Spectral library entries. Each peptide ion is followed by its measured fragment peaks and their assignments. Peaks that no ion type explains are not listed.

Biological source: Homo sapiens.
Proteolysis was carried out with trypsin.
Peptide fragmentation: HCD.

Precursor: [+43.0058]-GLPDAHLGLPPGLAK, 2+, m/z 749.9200
```text
1) 129.10|13 = y1-H2O
2) 130.09|9 = y1-NH3
3) 147.11|13 = y1
4) 171.11|4 = int. LG
5) 201.12|8 = y2-NH3
6) 209.10|3 = int. AH
7) 213.09|11 = int. PD
8) 214.12|3 = b2
9) 218.15|12 = y2
10) 242.15|5 = int. GLA
11) 284.12|11 = int. PDA
12) 388.26|4 = y4
13) 421.18|4 = int. PDAH
14) 436.26|4 = int. PPGLA
15) 485.31|14 = y5
16) 501.81|18 = y10++
17) 534.26|12 = int. PDAHL
18) 537.33|13 = y11++
19) 582.36|100 = y6
20) 591.29|10 = int. PDAHLG
21) 634.28|19 = b6
22) 643.37|83 = y13++
23) 741.41|23 = precursor-NH3++
24) 747.37|8 = b7
25) 752.46|48 = y8
26) 804.40|14 = b8
27) 865.55|28 = y9
28) 889.49|4 = a9
29) 917.49|35 = b9
30) 1002.62|13 = y10
31) 1285.73|16 = y13
```
Assignment confidence: very strong, 99%

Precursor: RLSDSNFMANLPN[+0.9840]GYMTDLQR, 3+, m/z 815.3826
```text
1) 120.08|24 = immonium F
2) 136.08|11 = immonium Y
3) 175.12|14 = y1
4) 213.09|7 = int. PN[+0.9840]
5) 270.11|9 = int. PN[+0.9840]G
6) 416.26|13 = y3
7) 433.17|4 = int. PN[+0.9840]GY
8) 472.25|9 = b4
9) 476.22|4 = b8++
10) 598.27|9 = y10++
11) 625.30|12 = b11++
12) 632.34|10 = y5
13) 673.33|23 = b6
14) 763.38|14 = y6
15) 792.40|10 = a7
16) 820.39|43 = b7
17) 923.44|7 = a8
18) 926.44|7 = y7
19) 951.43|17 = b8
20) 983.46|36 = y8
21) 1022.47|17 = b9
22) 1098.48|17 = y9
23) 1108.52|11 = a10
24) 1136.51|52 = b10
25) 1195.54|100 = y10
26) 1221.60|27 = a11
27) 1249.60|8 = b11
```
Assignment confidence: very strong, 99%

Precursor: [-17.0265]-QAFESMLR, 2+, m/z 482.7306
```text
1) 120.08|100 = immonium F
2) 155.08|4 = a2
3) 158.09|4 = y1-NH3
4) 175.12|25 = y1
5) 183.08|4 = b2
6) 191.09|1 = int. SM-CO
7) 199.07|3 = int. ES-H2O
8) 217.08|1 = int. ES
9) 219.08|1 = int. SM
10) 249.12|10 = int. FE-CO
11) 271.18|7 = y2-NH3
12) 277.12|18 = int. FE
13) 288.20|16 = y2
14) 302.15|5 = a3
15) 330.15|7 = b3
16) 346.14|4 = int. FES-H2O
17) 364.15|3 = int. FES
18) 382.69|4 = y6-H2O++
19) 402.22|1 = y3-NH3
20) 419.24|18 = y3
21) 488.27|1 = y4-H2O
22) 506.28|85 = y4
23) 528.21|4 = b5-H2O
24) 546.22|1 = b5
25) 617.31|23 = y5-H2O
26) 635.32|45 = y5
27) 782.38|5 = y6
```
Assignment confidence: very strong, 99%